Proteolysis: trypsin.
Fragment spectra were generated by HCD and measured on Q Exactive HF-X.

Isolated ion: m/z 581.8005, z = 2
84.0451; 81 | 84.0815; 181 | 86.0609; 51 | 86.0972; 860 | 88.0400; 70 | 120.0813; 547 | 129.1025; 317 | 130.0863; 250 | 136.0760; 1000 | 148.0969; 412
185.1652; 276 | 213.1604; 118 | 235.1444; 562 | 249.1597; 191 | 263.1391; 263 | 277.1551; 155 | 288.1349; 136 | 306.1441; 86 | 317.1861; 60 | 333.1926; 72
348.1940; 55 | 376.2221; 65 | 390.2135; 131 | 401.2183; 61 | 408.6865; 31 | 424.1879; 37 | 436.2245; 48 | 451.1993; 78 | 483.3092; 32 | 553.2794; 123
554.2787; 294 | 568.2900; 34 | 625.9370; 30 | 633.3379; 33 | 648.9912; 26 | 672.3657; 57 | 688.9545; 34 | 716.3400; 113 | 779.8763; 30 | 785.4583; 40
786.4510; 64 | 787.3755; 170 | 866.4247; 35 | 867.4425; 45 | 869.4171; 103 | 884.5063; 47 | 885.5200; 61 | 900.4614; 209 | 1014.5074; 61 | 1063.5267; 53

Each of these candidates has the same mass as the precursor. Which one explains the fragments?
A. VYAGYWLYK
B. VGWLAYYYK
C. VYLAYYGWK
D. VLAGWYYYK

Answer: C

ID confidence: firm, 99%
Identified fragments: {"immonium K-NH3": 84.0815, "immonium L/I": 86.0972, "y1-H2O": 129.1025, "y1-NH3": 130.0863, "immonium Y": 136.0760, "a2": 235.1444, "int YL-CO": 249.1597, "b2": 263.1391, "int YL": 277.1551, "y2": 333.1926, "int YLA": 348.1940, "b3": 376.2221, "y3": 390.2135, "y4": 553.2794, "y5": 716.3400, "y6": 787.3755, "y7": 900.4614, "y8": 1063.5267}